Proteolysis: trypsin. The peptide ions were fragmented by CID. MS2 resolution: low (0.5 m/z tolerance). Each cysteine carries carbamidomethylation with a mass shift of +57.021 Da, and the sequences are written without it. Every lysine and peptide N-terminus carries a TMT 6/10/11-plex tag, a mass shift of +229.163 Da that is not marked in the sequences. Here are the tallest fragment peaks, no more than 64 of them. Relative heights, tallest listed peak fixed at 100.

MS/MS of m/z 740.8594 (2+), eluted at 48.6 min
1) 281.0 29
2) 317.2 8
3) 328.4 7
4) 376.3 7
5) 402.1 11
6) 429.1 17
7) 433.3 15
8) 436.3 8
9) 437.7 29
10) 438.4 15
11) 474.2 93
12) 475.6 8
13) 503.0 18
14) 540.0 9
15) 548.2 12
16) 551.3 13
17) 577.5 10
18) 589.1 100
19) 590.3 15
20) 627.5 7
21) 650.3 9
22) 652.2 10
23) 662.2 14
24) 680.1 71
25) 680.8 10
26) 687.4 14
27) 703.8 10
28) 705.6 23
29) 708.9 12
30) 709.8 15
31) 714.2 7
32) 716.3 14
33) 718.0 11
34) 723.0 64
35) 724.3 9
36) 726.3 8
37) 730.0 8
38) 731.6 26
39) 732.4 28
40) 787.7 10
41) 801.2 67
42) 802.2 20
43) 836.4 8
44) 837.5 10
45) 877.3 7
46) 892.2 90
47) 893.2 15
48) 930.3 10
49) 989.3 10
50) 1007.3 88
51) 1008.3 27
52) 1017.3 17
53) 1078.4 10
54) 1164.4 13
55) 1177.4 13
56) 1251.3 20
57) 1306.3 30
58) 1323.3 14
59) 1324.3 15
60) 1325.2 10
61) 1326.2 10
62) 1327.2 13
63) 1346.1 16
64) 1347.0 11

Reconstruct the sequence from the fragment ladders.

Since the precursor at m/z 740.8594 has charge 2+, its neutral mass is 1479.704 Da.

y series (read from the C-terminus; start 19.018, water plus a proton):
y ion 474.2: +455.2 = an open gap
y ion 589.1: +114.9 = D
y ion 801.2: +212.1 = a gap consistent with D + P, or L/I + V
y ion 930.3: +129.1 = E
y ion 1017.3: +87.0 = S
y ion 1164.4: +147.1 = F
Final y -> MH+: 316.3 = S with the terminal +229.16

Series: b; read from: N-terminus; start: a proton (1.007):
b ion 680.1: +679.1 = an open gap
b ion 892.2: +212.1 = a gap consistent with D + P, or L/I + V
b ion 1007.3: +115.1 = D
b ion 1078.4: +71.1 = A
b ion 1177.4: +99.0 = V
b ion 1306.3: +128.9 = E
MH+ - H2O - last b ion: 156.4 = R

These steps get as far as SFSE<212.1>DAVER, leaving the gaps open.

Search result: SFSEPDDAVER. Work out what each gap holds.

212.1: PD, 212.080 by calculation
Peptide mass: 1479.704 Da (calculated).

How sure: 0.99
Fragment assignments: 589.1 y5, 474.2 y4, 892.2 b6, 1007.3 b7, 680.1 b4, 801.2 y7, 1306.3 b10, 1008.3 b7 13C, 731.6 parent-H2O(2+), 802.2 y7 13C, 1017.3 y9, 893.2 b6 13C, 590.3 y5 13C, 662.2 b4-H2O, 1164.4 y10, 1177.4 b9, 930.3 y8, 1078.4 b8, 989.3 b7-H2O, 652.2 a4